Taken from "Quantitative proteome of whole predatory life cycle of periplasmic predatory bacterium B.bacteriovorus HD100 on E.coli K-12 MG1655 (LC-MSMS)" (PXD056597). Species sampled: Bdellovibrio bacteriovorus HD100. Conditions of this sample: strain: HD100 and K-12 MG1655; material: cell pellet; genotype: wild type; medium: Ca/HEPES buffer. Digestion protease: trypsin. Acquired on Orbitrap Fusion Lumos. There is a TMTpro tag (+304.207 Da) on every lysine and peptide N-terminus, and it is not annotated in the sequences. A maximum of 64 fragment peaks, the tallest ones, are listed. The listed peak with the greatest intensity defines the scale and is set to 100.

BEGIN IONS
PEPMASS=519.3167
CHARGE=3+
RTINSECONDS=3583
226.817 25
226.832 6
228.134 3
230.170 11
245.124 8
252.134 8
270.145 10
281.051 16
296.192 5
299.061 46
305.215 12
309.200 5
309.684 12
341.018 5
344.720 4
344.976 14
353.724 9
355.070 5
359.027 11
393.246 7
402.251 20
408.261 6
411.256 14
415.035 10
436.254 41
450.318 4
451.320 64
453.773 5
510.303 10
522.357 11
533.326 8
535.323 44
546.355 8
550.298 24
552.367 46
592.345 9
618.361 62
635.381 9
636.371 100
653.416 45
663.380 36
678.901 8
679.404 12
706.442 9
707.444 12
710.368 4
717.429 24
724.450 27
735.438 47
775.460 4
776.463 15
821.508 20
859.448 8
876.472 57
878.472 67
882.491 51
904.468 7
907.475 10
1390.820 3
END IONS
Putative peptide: MVTVPATTK - 0.99
Modifications: only the fixed ones
Molecular formula: C57[13C]14H124N12[15N]4O19S
Calculated monoisotopic mass: 1554.9300 Da
Precursor error: -1.1 ppm
Protein match: Uncharacterized protein (Bd1904, Q6MLV0)
Residues: 108-116
Ions assigned: int(PAT-H2O) (252.134) | int(PAT) (270.145) | cleaved tag (305.215) | y4-H2O²⁺ (353.724) | y5-H2O²⁺ (402.251) | a1 (408.261) | y5²⁺ (411.256) | b1 (436.254) | y1 (451.320) | b2 (535.323) | y2 (552.367) | b3-H2O (618.361) | b3 (636.371) | y3 (653.416) | y4-H2O (706.442) | a4 (707.444) | b4-H2O (717.429) | y4 (724.450) | b4 (735.438) | y5 (821.508)